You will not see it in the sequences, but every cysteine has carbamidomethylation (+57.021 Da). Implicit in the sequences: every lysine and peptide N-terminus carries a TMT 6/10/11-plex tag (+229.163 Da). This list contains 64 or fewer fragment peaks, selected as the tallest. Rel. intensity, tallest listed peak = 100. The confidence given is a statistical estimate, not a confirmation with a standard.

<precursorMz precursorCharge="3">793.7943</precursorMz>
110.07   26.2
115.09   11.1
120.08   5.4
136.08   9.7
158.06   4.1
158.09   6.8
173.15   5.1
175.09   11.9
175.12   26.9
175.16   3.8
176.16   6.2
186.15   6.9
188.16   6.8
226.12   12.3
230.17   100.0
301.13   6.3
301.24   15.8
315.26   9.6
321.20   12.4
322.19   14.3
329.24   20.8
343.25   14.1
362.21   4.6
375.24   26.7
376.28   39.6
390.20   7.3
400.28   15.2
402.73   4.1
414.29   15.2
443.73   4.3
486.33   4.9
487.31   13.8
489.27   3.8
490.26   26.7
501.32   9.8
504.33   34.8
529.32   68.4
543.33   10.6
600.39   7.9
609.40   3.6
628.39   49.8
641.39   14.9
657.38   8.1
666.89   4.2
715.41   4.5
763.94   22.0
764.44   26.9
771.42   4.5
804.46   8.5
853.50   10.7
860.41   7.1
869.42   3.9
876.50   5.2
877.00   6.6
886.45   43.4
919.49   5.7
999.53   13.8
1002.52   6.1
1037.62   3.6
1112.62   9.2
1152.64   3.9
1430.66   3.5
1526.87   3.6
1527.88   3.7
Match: VAEVPQPPGKITVDDVTR
Confidence: firm
Other contenders: none
Chemical formula: C100[13C]8H181N25[15N]2O32
Calculated mass: 2378.3575 Da
Error: +1.5 ppm
Explained intensity: 51%
Backbone bonds with an ion: 10 of 17
Observed mass: 2378.361 Da
Explained peaks:
m/z 175.12: y1 +R
m/z 375.24: y3 +VT
m/z 490.26: y4 +D
m/z 666.89: y10^2
m/z 715.41: y11^2 +P
m/z 1526.87: y12 +P
m/z 763.94: y12^2
m/z 876.50: y14^2 +PQ
m/z 329.24: b1 +V
m/z 400.28: b2 +A
m/z 529.32: b3 +E
m/z 628.39: b4 +V
m/z 853.50: b6 +PQ
m/z 158.09: y1-NH3
m/z 301.24: a1
m/z 501.32: a3
m/z 600.39: a4
m/z 609.40: int PPGK
m/z 230.17: intact tag
m/z 764.44: y12^2 M+1
m/z 877.00: y14^2 M+1
m/z 1527.88: y12 M+1

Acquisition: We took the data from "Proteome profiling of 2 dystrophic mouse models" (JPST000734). Taxonomy: Mus musculus. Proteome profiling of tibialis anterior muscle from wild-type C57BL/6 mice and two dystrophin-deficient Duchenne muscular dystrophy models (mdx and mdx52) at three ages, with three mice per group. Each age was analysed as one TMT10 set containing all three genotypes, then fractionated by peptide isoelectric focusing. Experimental condition: strain: C57BL/6 background; material: tibialis anterior muscle; health: mixed: healthy and Duchenne muscular dystrophy models; multiplexed genotypes: wild type, mdx, mdx52 (3 mice each); fraction: IEF fraction 49. Proteolytic enzyme: trypsin. The measurements used Q Exactive as the mass spectrometer and HCD for fragmentation.